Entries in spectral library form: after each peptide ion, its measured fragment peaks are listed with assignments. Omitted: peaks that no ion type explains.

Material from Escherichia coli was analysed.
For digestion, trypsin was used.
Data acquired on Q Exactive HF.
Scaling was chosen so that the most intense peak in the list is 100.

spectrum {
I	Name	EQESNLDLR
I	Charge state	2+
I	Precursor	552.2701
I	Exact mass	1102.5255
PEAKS
[86.098:36] L/I immonium
[102.056:47] a1
[175.122:31] y1
[202.084:5] SN internal
[230.117:5] a2
[240.102:100] b2-H2O
[288.201:100] y2
[369.140:24] b3-H2O
[403.230:40] y3
[516.312:20] y4
[630.359:23] y5
[700.373:3] y6-NH3
[717.388:49] y6
[846.431:56] y7
}
Certainty: 99%